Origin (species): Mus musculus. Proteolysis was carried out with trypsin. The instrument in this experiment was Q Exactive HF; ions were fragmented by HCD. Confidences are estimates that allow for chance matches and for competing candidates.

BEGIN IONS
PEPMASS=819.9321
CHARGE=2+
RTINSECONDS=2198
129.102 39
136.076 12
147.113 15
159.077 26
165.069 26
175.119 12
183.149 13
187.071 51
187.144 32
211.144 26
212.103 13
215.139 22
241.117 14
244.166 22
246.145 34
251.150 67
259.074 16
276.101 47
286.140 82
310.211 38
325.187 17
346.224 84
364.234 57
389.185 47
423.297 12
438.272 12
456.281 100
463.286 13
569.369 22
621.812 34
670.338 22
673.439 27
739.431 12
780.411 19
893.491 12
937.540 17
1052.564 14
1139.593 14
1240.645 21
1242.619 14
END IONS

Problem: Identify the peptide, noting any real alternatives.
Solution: DAVITSN[+0.9840]GLLTDKYK
How sure: high
Runners-up: none found

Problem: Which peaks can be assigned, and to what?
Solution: b3 = 286.140, b2 = 187.071, y1-H2O = 129.102, a2 = 159.077, y11 = 1240.645, y8 = 937.540, y1 = 147.113, y10 = 1139.593, y9 = 1052.564, y3 = 438.272, imm(Y) = 136.076

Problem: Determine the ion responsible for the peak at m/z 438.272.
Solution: m/z 438.272 corresponds to y3, i.e. the last 3 residues (KYK), charge 1+.